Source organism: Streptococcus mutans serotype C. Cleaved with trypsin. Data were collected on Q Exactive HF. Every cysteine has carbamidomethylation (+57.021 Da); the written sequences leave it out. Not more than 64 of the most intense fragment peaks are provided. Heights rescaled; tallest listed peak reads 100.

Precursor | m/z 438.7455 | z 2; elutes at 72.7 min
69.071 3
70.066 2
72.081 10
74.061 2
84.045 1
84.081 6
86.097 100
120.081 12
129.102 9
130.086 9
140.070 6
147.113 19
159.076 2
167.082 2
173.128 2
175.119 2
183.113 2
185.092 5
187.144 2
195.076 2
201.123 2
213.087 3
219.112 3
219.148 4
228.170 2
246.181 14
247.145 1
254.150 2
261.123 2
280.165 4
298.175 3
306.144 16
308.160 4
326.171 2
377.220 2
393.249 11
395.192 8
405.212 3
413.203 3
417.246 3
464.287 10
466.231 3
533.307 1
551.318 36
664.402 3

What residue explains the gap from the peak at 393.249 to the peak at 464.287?
The gap equals 71.038 and corresponds to alanine (A), which has a residue mass of 71.037.

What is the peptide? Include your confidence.
[Gln->pyro-Glu]-QTISAFVK
Confidence: very strong, 99%
Next best: none

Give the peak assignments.
147.11 -> y1, 246.18 -> y2, 393.25 -> y3, 464.29 -> y4, 551.32 -> y5, 664.40 -> y6, 213.09 -> b2, 326.17 -> b3, 413.20 -> b4, 129.10 -> y1-18, 130.09 -> y1-17, 228.17 -> y2-18, 533.31 -> y5-18, 195.08 -> b2-18, 308.16 -> b3-18, 395.19 -> b4-18, 466.23 -> b5-18, 84.05 -> a1, 185.09 -> a2, 298.18 -> a3, 159.08 -> int(SA), 173.13 -> int(IS-28), 183.11 -> int(IS-18), 201.12 -> int(IS), 219.11 -> int(AF), 219.15 -> int(FV-28), 247.15 -> int(FV), 306.14 -> int(SAF), 405.21 -> int(SAFV), 72.08 -> immonium V, 74.06 -> immonium T, 84.08 -> immonium K-17, 86.10 -> immonium L/I, 120.08 -> immonium F

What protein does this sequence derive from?
Glucosyltransferase-I (gtfB, P08987), residues 332 to 339; it is shared, with other genes numbering 1.

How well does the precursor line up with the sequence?
The error is +1.3 ppm relative to the theoretical m/z of 438.7449.